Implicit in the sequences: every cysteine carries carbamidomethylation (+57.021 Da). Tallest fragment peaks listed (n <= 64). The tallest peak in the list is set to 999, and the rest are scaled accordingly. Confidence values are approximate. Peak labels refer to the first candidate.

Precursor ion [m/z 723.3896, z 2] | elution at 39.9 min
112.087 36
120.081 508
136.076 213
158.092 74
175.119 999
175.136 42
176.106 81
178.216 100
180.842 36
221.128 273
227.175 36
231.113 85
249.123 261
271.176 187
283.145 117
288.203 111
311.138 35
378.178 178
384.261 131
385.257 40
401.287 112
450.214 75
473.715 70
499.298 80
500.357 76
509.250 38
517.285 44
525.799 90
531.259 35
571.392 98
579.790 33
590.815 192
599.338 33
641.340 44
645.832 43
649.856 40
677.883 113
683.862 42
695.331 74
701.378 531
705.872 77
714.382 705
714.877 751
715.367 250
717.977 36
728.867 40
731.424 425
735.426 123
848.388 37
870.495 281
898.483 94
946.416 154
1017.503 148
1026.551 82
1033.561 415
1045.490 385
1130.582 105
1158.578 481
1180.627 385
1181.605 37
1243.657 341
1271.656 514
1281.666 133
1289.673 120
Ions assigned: Imm-R-NH3 112.087; Imm-F 120.081; Imm-Y 136.076; y1-NH3 158.092; y1 175.119; a2 221.128; LL internal 227.175; b2-H2O 231.113; b2 249.123; y2-NH3 271.176; FY-CO internal 283.145; y2 288.203; FY internal 311.138; b3-H2O 378.178; y3-NH3 384.261; y3 401.287; b7^2 473.715; y4 500.357; y8-NH3^2 517.285; y8^2 525.799; y5 571.392; b9^2 579.790; y9-NH3^2 590.815; y9^2 599.338; y10-NH3^2 641.340; y10^2 649.856; p-H2O^2 714.382; p-NH3^2 714.877; p-NH3^2+i 715.367; y6 731.424; y7-NH3 870.495; b7 946.416; a8 1017.503; y8-NH3 1033.561; b8 1045.490; a9 1130.582; b9 1158.578; y9-NH3 1180.627; a10 1243.657; b10 1271.656; y10-NH3 1281.666
Candidates, best first: {"FTFYRCAVLLR": "firm"}
PTMs: only the fixed ones
Molecular formula: C68H104N18O15S
Error: -0.2 ppm
Share of listed intensity explained: 83%
Cleavages seen: 9 of 10
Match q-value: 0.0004
Order not fixed by the main ion series: Y4-R5

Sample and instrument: Sample details: run type: standard; material: synthetic tryptic peptide pool. Data were collected with HCD fragmentation on Orbitrap Fusion ETD. Origin: chemical peptide synthesis.